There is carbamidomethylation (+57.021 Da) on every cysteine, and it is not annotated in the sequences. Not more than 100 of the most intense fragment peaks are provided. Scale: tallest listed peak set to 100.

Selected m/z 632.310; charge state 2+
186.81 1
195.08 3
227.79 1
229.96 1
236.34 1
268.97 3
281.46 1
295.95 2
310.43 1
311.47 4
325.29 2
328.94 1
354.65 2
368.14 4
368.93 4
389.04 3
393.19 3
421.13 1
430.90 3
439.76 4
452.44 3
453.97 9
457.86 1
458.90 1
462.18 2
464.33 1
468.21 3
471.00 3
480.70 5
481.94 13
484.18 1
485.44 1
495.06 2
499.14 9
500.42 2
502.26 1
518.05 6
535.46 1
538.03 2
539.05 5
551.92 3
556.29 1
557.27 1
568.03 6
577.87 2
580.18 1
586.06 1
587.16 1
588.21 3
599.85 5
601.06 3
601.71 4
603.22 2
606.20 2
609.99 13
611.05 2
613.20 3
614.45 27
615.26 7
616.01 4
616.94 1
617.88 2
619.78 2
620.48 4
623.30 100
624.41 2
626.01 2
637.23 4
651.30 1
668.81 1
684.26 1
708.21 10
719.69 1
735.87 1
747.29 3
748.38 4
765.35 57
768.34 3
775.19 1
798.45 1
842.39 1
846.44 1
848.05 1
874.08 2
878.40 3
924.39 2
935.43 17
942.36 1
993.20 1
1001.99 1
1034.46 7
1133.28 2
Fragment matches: 368.14 = b(4)-H2O+ | 439.76 = y(8)++ | 468.21 = y(9)++ | 499.14 = b(5)+ | 623.30 = precursor-H2O++ | 637.23 = y(5)+ | 708.21 = y(6)+ | 747.29 = y(7)-H2O+ | 765.35 = y(7)+ | 878.40 = y(8)+ | 935.43 = y(9)+ | 1034.46 = y(10)+
Candidate sequences:
* QTVGIGAGQM(diox)NR - 0.90
Mods: dioxidation on M10
Calculated mass: 1262.6037 Da
Share of listed intensity explained: 49%
Precursor neutral mass: 1262.605 Da

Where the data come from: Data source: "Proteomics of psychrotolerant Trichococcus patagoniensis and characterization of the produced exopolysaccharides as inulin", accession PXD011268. Sample from Trichococcus patagoniensis. Conditions of this sample: strain: DSM 18806T; material: cells; treatment: growth at 30 °C; extract: French press lysate, in-gel tryptic digest; fraction: gel slice b. Peptides were produced with trypsin as the protease. Fragment spectra were generated by CID and measured on LTQ Orbitrap. Low-resolution MS/MS; allow 0.5 m/z on fragment masses.